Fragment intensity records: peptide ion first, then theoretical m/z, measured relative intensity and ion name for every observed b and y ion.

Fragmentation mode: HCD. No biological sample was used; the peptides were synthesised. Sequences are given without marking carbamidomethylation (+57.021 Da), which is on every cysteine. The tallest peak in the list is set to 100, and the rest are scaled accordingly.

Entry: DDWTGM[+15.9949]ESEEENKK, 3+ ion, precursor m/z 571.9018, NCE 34
649.282; 100 [y11 2+]
598.759; 83 [y10 2+]
147.113; 69 [y1]
231.061; 65 [b2]
863.411; 48 [y7]
389.251; 35 [y3]
992.453; 34 [y8]
647.336; 29 [y5]
570.248; 29 [y9 2+]
275.208; 28 [y2]
776.378; 25 [y6]
518.293; 22 [y4]
742.322; 20 [y12 2+]
417.140; 15 [b3]
496.730; 12 [y8 2+]
432.209; 9 [y7 2+]
1196.510; 8 [y10]
518.188; 6 [b4]
1139.489; 4 [y9]
324.172; 3 [y5 2+]
1297.558; 3 [y11]
388.693; 3 [y6 2+]
259.650; 1 [y4 2+]

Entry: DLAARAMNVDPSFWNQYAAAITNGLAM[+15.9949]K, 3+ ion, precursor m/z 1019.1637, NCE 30
1057.504; 100 [y19 2+]
1057.510; 100 [b10]
942.483; 39 [b9]
1076.577; 38 [y11]
1005.540; 34 [y10]
750.381; 33 [y7]
1388.663; 32 [b13]
863.466; 27 [y8]
934.503; 21 [y9]
1239.640; 20 [y12]
1241.594; 16 [b12]
365.185; 15 [y3]
365.189; 15 [b7 2+]
729.371; 14 [b7]
908.925; 13 [b16 2+]
649.334; 13 [y6]
535.291; 13 [y5]
990.457; 12 [b17 2+]
843.414; 11 [b8]
294.148; 11 [y2]
147.113; 6 [y1]
1574.742; 6 [b14]

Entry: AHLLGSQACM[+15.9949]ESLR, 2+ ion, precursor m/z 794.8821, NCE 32
209.103; 100 [b2]
322.187; 83 [b3]
1154.493; 30 [y10]
1267.577; 26 [y11]
1380.661; 19 [y12]
435.271; 11 [b4]
1097.471; 7 [y9]
759.364; 6 [y13 2+]
882.381; 6 [y7]
175.119; 5 [y1]
375.235; 5 [y3]
492.293; 4 [b5]
1010.439; 4 [y8]
811.344; 4 [y6]
778.421; 3 [b8]
707.383; 3 [b7]
579.325; 2 [b6]
504.278; 2 [y4]
651.313; 2 [y5]
690.834; 1 [y12 2+]
288.203; 1 [y2]
634.292; 1 [y11 2+]
1214.529; 1 [b11]
938.451; 1 [b9]

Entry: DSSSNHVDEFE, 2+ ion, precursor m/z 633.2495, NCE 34
148.060; 100 [y1]
295.129; 45 [y2]
971.370; 36 [b9]
628.232; 20 [b6]
842.328; 19 [b8]
203.066; 15 [b2]
727.301; 14 [b7]
1118.438; 6 [b10]
1063.433; 3 [y9]
976.401; 2 [y8]
486.189; 1 [b9 2+]
775.326; 1 [y6]
491.173; 1 [b5]
290.098; 1 [b3]
889.369; 1 [y7]
445.188; 1 [y7 2+]
421.667; 1 [b8 2+]
364.154; 1 [b7 2+]
424.171; 1 [y3]
638.267; 1 [y5]
539.198; 1 [y4]

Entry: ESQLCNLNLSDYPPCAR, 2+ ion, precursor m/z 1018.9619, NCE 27
600.292; 100 [y5]
1192.542; 35 [y10]
965.415; 34 [y8]
763.356; 28 [y6]
1419.669; 18 [y12]
1078.499; 17 [y9]
1579.699; 17 [y13]
503.239; 13 [y4]
1305.626; 11 [y11]
878.383; 9 [y7]
345.140; 8 [b3]
1072.509; 7 [b9]
458.225; 7 [b4]
845.382; 6 [b7]
1692.783; 5 [y14]
1437.631; 5 [b12]
175.119; 4 [y1]
246.156; 4 [y2]
959.425; 4 [b8]
618.255; 3 [b5]
732.298; 3 [b6]
1274.568; 2 [b11]
910.925; 1 [y15 2+]
790.353; 1 [y13 2+]

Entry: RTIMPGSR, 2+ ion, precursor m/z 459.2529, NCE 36
175.119; 100 [y1]
761.397; 64 [y7]
502.281; 64 [b4]
416.225; 52 [y4]
660.350; 41 [y6]
547.266; 34 [y5]
656.355; 24 [b6]
743.387; 20 [b7]
371.240; 19 [b3]
258.156; 6 [b2]
319.172; 3 [y3]

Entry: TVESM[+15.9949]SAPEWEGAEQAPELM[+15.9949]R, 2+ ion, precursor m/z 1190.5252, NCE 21
661.334; 100 [y5]
1658.748; 77 [y14]
722.303; 49 [b7]
732.371; 37 [y6]
1117.531; 37 [y10]
1246.573; 20 [y11]
860.429; 17 [y7]
989.472; 16 [y8]
1719.717; 15 [b16]
1432.653; 14 [y12]
1263.520; 13 [b11]
1025.946; 13 [y18 2+]
948.398; 11 [b9]
175.119; 11 [y1]
1090.467; 10 [y19 2+]
322.154; 10 [y2]
651.265; 10 [b6]
435.238; 10 [y3]
1134.477; 9 [b10]
564.233; 8 [b5]
829.878; 8 [y14 2+]
1391.578; 6 [b13]
1520.621; 6 [b14]
1729.785; 6 [y15]
1648.680; 6 [b15]
1816.817; 5 [y16]
1060.509; 5 [y9]
417.198; 3 [b4]
982.430; 3 [y17 2+]
1320.541; 3 [b12]
201.123; 3 [b2]
865.396; 2 [y15 2+]
330.166; 2 [b3]
1561.695; 2 [y13]

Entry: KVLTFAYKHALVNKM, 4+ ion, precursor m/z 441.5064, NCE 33
587.824; 100 [y10 2+]
278.153; 99 [y2]
150.058; 85 [y1]
392.196; 74 [y3]
491.265; 72 [y4]
442.302; 65 [b4]
812.445; 57 [y7]
604.349; 44 [y5]
552.305; 43 [y9 2+]
711.882; 43 [y12 2+]
406.726; 41 [y7 2+]
341.255; 40 [b3]
675.386; 35 [y6]
661.358; 34 [y11 2+]
589.371; 27 [b5]
470.773; 25 [y8 2+]
544.816; 19 [b9 2+]
228.171; 17 [b2]
363.547; 16 [b9 3+]
940.540; 11 [y8]

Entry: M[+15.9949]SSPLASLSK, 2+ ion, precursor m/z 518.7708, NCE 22
715.435; 100 [y7]
235.075; 89 [b2]
802.467; 43 [y8]
322.107; 26 [b3]
434.261; 20 [y4]
505.298; 18 [y5]
358.221; 15 [y7 2+]
889.499; 13 [y9]
234.145; 10 [y2]
347.229; 7 [y3]
401.737; 7 [y8 2+]
147.113; 5 [y1]
618.382; 5 [y6]
603.281; 4 [b6]
532.244; 3 [b5]
690.313; 2 [b7]
419.159; 1 [b4]

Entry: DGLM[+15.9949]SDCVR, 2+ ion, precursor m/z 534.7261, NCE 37
636.277; 100 [y5]
434.218; 41 [y3]
783.312; 36 [y6]
175.119; 26 [y1]
286.140; 25 [b3]
549.245; 24 [y4]
173.056; 11 [b2]
274.187; 9 [y2]
392.160; 4 [y6 2+]
433.175; 3 [b4]
896.396; 2 [y7]
448.702; 1 [y7 2+]

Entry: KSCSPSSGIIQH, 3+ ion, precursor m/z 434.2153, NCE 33
156.077; 100 [y1]
463.197; 23 [b4]
397.219; 18 [y3]
284.135; 8 [y2]
567.325; 6 [y5]
654.357; 4 [y6]
647.282; 4 [b6]
791.335; 4 [b8]
510.303; 4 [y4]
376.165; 2 [b3]
199.113; 2 [y3 2+]
741.389; 2 [y7]
216.134; 1 [b2]

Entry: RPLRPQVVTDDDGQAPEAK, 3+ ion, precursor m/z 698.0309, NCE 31
824.924; 100 [b15 2+]
789.405; 93 [b14 2+]
444.245; 80 [y4]
696.865; 74 [b12 2+]
639.352; 51 [b11 2+]
581.838; 48 [b10 2+]
937.971; 45 [b17 2+]
218.150; 44 [y2]
147.113; 28 [y1]
968.492; 13 [y18 2+]
973.490; 13 [b18 2+]
700.362; 12 [y7]
515.282; 11 [y5]
930.416; 10 [y9]
815.389; 9 [y8]

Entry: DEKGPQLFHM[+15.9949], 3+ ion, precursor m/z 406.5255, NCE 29
450.181; 100 [y3]
303.112; 82 [y2]
563.265; 74 [y4]
487.250; 58 [y8 2+]
430.193; 47 [b4]
166.053; 28 [y1]
245.077; 20 [b2]
655.305; 16 [b6]
845.397; 12 [y7]
527.246; 11 [b5]
394.692; 9 [y6 2+]
282.136; 7 [y4 2+]
328.156; 6 [b6 2+]
225.594; 6 [y3 2+]
551.771; 6 [y9 2+]
373.172; 5 [b3]
788.376; 5 [y6]
691.323; 4 [y5]
264.127; 3 [b5 2+]
423.202; 3 [y7 2+]
187.090; 1 [b3 2+]

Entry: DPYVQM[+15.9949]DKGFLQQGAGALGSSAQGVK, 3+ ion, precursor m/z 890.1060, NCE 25
733.384; 100 [y8]
974.527; 86 [y11]
1102.585; 67 [y13]
846.468; 67 [y9]
376.150; 62 [b3]
475.219; 39 [b4]
1097.550; 36 [y22 2+]
911.925; 30 [b17 2+]
847.896; 29 [b15 2+]
783.867; 28 [b13 2+]
917.505; 26 [y10]
1045.564; 22 [y12]
1230.644; 20 [y14]
876.406; 19 [b16 2+]
719.837; 19 [b12 2+]
812.377; 19 [b14 2+]
1310.609; 18 [b11]
1147.084; 16 [y23 2+]
615.826; 15 [y14 2+]
676.362; 15 [y7]
603.277; 15 [b5]
1033.520; 14 [y21 2+]
968.467; 14 [b18 2+]
213.087; 12 [b2]
679.855; 11 [y15 2+]
1197.525; 11 [b10]
303.203; 11 [y3]
1438.667; 10 [b12]
589.330; 9 [y6]
655.808; 9 [b11 2+]
960.003; 9 [y20 2+]
1228.616; 8 [y24 2+]
147.113; 8 [y1]
750.313; 8 [b6]
599.266; 7 [b10 2+]
502.298; 7 [y5]
902.489; 6 [y19 2+]
431.261; 6 [y4]
865.340; 5 [b7]
736.397; 4 [y16 2+]
551.796; 3 [y13 2+]